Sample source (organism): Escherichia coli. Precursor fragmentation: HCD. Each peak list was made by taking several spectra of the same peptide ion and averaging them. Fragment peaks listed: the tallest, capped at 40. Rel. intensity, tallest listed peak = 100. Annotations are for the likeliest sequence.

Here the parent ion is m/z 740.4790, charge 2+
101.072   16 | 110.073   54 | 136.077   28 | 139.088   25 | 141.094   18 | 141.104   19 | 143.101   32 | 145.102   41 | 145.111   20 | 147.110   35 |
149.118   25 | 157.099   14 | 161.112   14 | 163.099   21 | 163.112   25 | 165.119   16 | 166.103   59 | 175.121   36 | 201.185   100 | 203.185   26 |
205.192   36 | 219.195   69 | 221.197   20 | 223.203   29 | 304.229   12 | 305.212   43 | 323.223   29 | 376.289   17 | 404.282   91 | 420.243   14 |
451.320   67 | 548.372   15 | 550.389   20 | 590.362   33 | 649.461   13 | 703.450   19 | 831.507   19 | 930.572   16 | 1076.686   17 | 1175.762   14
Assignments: 101.07 = imm. Q | 305.21 = tag ion | 376.29 = a1 | 404.28 = b1 | 451.32 = y1 | 550.39 = y2 | 590.36 = b2 | 649.46 = y3 | 703.45 = b3 | 831.51 = b4 | 930.57 = b5 | 1076.69 = y6
Likeliest peptide: [iTRAQ8plex]-VWIQVVK[iTRAQ8plex]
How sure: 99%
Modified residues: an iTRAQ 8-plex tag on the N-terminus and an iTRAQ 8-plex tag on K7 | Formula: C57[13C]14H118N16[15N]2O15 | Theoretical neutral mass: 1478.9434 Da | Order taken from the database: none